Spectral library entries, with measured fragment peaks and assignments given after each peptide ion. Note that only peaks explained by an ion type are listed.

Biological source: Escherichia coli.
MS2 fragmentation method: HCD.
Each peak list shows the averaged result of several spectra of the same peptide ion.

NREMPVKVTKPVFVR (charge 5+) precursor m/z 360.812
158.094; 3.4 y1-NH3 | 169.135; 74.8 int. PV-CO | 175.120; 26.6 y1 | 197.130; 25.9 int. PV | 200.602; 6.4 b3^2
212.141; 4.7 int. TK-H2O | 230.152; 18.0 int. TK | 254.127; 22.5 b2-NH3 | 257.164; 3.4 y2-NH3 | 271.153; 30.9 b2
274.189; 18.4 y2 | 309.194; 49.1 y5^2 | 358.568; 4.4 y9^3 | 372.202; 34.5 a3 | 373.201; 4.3 a3 13C
383.170; 11.6 b3-NH3 | 400.197; 100.0 b3 | 421.259; 58.2 y3 | 423.943; 48.5 y11^3 | 457.316; 8.5 int. KVTK
473.302; 12.3 y8^2 | 520.328; 28.9 y4 | 528.837; 4.6 y9-NH3^2 | 531.237; 5.3 b4 | 537.349; 42.1 y9^2
586.882; 13.0 y10^2 | 617.381; 94.3 y5 | 745.476; 7.9 y6 | 846.525; 24.4 y7 | 945.592; 10.8 y8
Certainty: confident, 99%